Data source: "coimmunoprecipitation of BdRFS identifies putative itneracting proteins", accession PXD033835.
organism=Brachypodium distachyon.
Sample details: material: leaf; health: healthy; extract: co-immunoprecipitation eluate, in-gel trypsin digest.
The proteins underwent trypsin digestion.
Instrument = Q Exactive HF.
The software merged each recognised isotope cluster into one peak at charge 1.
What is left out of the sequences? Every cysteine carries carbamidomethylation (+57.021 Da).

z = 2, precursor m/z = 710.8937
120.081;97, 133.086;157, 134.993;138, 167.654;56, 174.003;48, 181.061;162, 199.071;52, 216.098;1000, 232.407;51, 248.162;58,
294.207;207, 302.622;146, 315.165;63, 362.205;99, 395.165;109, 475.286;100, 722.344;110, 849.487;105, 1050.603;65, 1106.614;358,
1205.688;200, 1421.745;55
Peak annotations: 216.098 (b2), 1106.614 (y10), 1205.688 (y11), 849.487 (y7), 475.286 (y4), 362.205 (y3), 120.081 (imm. F), 315.165 (b3), 248.162 (y2), 199.071 (b2-NH3)
Likeliest peptide: SQVGSIFQVLNTK (confident)
Formula: C63H105N17O20; Calculated monoisotopic mass: 1419.7722 Da; Precursor mass error: +0.5 ppm; Explained intensity: 62%; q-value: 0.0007; Source protein: V-type proton ATPase subunit a (LOC100835973, I1H7E4); Species: Brachypodium distachyon